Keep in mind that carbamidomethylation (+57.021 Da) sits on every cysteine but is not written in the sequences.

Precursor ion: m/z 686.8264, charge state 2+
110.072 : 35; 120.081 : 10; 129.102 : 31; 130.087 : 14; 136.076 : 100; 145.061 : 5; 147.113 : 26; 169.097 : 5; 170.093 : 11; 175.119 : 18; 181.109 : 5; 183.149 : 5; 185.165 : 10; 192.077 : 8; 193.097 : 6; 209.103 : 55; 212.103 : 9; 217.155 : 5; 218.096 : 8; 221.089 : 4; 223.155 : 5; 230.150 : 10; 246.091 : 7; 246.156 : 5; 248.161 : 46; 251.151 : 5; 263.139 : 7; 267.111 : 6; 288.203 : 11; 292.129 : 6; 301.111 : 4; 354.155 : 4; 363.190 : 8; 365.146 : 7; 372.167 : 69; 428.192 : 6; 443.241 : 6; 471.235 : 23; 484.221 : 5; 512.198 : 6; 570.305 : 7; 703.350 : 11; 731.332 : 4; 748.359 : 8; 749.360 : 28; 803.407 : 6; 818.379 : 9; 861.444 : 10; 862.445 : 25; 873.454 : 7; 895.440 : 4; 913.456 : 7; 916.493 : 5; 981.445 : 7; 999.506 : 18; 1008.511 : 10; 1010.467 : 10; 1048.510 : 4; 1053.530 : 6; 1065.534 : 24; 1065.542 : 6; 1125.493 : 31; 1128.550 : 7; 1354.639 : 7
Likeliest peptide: SGYGFINRN(+0.98)DTK
Match confidence: 95%
Molecular formula: C59H89N17O21
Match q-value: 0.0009
Neutral mass: 1371.638 Da
Fragment matches:
110.072 : 35 [?]; 120.081 : 10 [immonium F]; 129.102 : 31 [y1-18]; 130.087 : 14 [y1-17]; 136.076 : 100 [immonium Y]; 145.061 : 5 [b2]; 147.113 : 26 [y1]; 169.097 : 5 [?]; 170.093 : 11 [?]; 175.119 : 18 [?]; 181.109 : 5 [?]; 183.149 : 5 [?]; 185.165 : 10 [?]; 192.077 : 8 [?]; 193.097 : 6 [?]; 209.103 : 55 [?]; 212.103 : 9 [?]; 217.155 : 5 [?]; 218.096 : 8 [?]; 221.089 : 4 [?]; 223.155 : 5 [?]; 230.150 : 10 [y2-18]; 246.091 : 7 [?]; 246.156 : 5 [?]; 248.161 : 46 [y2]; 251.151 : 5 [?]; 263.139 : 7 [?]; 267.111 : 6 [?]; 288.203 : 11 [?]; 292.129 : 6 [?]; 301.111 : 4 [?]; 354.155 : 4 [?]; 363.190 : 8 [y3]; 365.146 : 7 [b4]; 372.167 : 69 [?]; 428.192 : 6 [?]; 443.241 : 6 [?]; 471.235 : 23 [?]; 484.221 : 5 [?]; 512.198 : 6 [?]; 570.305 : 7 [?]; 703.350 : 11 [?]; 731.332 : 4 [y6-17]; 748.359 : 8 [y6]; 749.360 : 28 [?]; 803.407 : 6 [?]; 818.379 : 9 [?]; 861.444 : 10 [y7]; 862.445 : 25 [?]; 873.454 : 7 [?]; 895.440 : 4 [b8]; 913.456 : 7 [?]; 916.493 : 5 [?]; 981.445 : 7 [?]; 999.506 : 18 [?]; 1008.511 : 10 [y8]; 1010.467 : 10 [b9]; 1048.510 : 4 [y9-17]; 1053.530 : 6 [?]; 1065.534 : 24 [y9]; 1065.542 : 6 [?]; 1125.493 : 31 [b10]; 1128.550 : 7 [?]; 1354.639 : 7 [?]

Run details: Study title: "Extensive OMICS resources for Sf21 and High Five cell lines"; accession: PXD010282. Species listed for the study: Spodoptera frugiperda and Trichoplusia ni. The sample: strain: Sf21; material: cells; extract: tryptic peptides, high pH reversed-phase prefractionated; method: MaxQuant Andromeda peak list, HCD FTMS. Proteins were subjected to digestion with trypsin. Note that fragments of known charge are reported as if singly charged.